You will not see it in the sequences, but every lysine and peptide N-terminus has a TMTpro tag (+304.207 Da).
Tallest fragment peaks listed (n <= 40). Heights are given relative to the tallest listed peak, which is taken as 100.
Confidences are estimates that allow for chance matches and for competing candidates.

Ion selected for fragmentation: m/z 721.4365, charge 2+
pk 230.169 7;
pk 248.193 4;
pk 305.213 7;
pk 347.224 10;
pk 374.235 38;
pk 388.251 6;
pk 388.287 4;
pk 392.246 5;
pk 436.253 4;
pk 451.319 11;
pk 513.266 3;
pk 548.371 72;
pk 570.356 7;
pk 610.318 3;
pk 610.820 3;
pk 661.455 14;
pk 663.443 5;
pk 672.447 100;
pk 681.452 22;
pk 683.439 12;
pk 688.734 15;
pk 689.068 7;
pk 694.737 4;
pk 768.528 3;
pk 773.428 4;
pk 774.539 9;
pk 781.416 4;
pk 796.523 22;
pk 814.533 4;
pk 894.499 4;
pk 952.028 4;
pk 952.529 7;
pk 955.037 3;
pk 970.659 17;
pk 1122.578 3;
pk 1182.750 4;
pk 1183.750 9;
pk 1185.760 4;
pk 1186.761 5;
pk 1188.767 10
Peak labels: [(305.213, "cleaved tag"), (451.319, "y1"), (548.371, "y2"), (570.356, "b3-H3PO4"), (661.455, "y3"), (672.447, "precursor-H3PO4 2+"), (683.439, "b4-H3PO4"), (774.539, "y4"), (781.416, "b4"), (796.523, "b5-H3PO4"), (894.499, "b5"), (970.659, "y6")]
Proposed peptide: S(ph)PVLLPK (confident)
Modified residues: phosphorylation on S1; Chemical formula: C52[13C]14H115N10[15N]4O18P; Monoisotopic mass: 1440.8602 Da; Error: -1.2 ppm; Precursor neutral mass: 1440.858 Da

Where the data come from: Sample details: fraction: 1. Digestion protease: trypsin. The technique used to fragment the peptides was HCD.